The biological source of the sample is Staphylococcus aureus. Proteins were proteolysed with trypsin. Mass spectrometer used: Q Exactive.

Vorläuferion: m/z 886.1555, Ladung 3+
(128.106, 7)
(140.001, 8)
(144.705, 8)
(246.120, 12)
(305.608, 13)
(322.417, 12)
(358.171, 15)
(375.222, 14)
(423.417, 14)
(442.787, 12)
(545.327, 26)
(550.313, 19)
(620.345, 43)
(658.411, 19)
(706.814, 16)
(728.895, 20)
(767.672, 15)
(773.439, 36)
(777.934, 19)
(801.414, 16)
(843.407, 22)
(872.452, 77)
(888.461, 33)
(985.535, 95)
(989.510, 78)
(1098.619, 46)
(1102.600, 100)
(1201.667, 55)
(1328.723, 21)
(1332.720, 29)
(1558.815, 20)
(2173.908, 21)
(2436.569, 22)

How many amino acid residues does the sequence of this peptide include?
It contains 25 residues.

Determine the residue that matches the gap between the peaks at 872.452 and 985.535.
A gap of 113.083 fits leucine or isoleucine (L/I), residue mass 113.084.

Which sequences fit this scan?
KAMLEDLAILTGAQVITDDLGLDLK (prob. 99%)

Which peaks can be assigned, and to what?
375.22 → y3
545.33 → y5
658.41 → y6
773.44 → y7
888.46 → y8
989.51 → y9
1102.60 → y10
1201.67 → y11
1558.82 → y15
801.41 → b7
872.45 → b8
985.54 → b9
1098.62 → b10
777.93 → b15++
1328.72 → precursor++
358.17 → internal TGAQ

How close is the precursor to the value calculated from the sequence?
The calculated m/z equals 886.1541; accordingly, the error equals +1.6 ppm.

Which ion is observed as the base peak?
m/z 1102.600 represents y10, namely the last 10 residues (ITDDLGLDLK), charge 1+.

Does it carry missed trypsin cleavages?
Uncut after K1; total 1.

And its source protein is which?
Chaperonin GroEL (groEL, Q08854), residues 285 to 309; it is shared, with other genes numbering 6.